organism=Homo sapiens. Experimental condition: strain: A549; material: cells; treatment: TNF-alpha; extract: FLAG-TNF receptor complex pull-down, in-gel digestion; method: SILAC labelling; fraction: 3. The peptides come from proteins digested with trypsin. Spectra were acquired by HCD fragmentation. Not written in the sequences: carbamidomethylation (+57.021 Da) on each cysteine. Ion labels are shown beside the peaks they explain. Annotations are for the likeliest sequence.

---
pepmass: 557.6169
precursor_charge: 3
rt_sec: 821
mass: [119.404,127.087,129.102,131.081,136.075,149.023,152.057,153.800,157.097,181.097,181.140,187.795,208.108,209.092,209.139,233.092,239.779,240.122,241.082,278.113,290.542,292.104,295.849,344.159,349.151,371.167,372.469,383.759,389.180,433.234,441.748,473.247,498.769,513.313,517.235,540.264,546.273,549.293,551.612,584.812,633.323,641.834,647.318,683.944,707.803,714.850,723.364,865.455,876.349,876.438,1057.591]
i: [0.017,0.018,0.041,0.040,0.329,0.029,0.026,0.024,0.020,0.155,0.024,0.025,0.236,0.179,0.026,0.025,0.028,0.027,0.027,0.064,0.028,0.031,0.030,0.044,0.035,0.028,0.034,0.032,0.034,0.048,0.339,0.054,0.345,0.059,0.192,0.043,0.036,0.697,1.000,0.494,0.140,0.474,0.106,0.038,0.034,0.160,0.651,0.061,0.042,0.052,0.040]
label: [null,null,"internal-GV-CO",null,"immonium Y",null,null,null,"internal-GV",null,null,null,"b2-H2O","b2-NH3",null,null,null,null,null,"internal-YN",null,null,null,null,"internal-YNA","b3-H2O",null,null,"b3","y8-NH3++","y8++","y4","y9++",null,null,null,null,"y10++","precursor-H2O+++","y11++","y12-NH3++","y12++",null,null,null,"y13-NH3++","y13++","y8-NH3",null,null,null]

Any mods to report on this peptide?
No reportable modification.

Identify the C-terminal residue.
The residue is arginine (R).

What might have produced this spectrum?
QPYNATNPGVRPSNR
Assignment confidence: 99%

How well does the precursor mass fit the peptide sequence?
The calculated m/z equals 557.6168; accordingly, the error equals +0.2 ppm.

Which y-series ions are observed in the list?
y4, y8, y9, y10, y11, y12 and y13.

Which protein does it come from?
Low-density lipoprotein receptor-related protein 12 (LRP12, Q9Y561), residues 808 to 822.

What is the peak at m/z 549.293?
The peak at m/z 549.293 is assigned to y10++, which represents the last 10 residues (TNPGVRPSNR), charge 2+.